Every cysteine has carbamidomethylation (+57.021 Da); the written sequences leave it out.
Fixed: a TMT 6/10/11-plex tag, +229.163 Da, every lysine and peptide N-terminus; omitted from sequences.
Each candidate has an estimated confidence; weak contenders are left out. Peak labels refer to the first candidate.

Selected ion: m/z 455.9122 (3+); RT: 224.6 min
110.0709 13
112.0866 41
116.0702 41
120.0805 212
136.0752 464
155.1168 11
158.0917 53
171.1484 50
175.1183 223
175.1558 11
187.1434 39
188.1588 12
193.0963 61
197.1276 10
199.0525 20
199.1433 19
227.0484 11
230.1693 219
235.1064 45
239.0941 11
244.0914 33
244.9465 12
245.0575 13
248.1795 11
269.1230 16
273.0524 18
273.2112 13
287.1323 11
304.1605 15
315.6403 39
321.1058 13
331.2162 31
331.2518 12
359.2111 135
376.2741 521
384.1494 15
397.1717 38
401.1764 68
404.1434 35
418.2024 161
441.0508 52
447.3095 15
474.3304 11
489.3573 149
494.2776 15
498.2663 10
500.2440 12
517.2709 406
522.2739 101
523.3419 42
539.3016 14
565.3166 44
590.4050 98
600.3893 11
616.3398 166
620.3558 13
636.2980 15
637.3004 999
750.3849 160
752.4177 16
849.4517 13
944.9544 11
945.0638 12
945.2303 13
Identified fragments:
mz,ion
175.1183,y1
304.1605,y2
418.2024,y3
517.2709,y4
616.3398,y5
359.2111,b1
522.2739,b2
637.3004,b3
750.3849,b4
849.4517,b5
158.0917,y1-NH3
287.1323,y2-NH3
401.1764,y3-NH3
500.2440,y4-NH3
331.2162,a1
494.2776,a2
171.1484,int(VV-CO)
199.1433,int(VV)
244.0914,int(NE)
112.0866,Imm-R-NH3
136.0752,Imm-Y
230.1693,intact tag
Possible identities:
* EYDIVVNER [99%]
Modified residues: only the fixed ones
Precursor error: +0.6 ppm
Matched intensity: 66%
Cleavages seen: 8 of 8
Observed mass: 1364.715 Da
Residues the ladder does not order: none

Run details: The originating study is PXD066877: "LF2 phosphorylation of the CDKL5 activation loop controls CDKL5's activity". Taxonomy: Chlamydomonas reinhardtii. Recorded for this sample: method: TMT 6-plex, Q Exactive Plus. Cleavage enzyme: trypsin. Fragmented by HCD.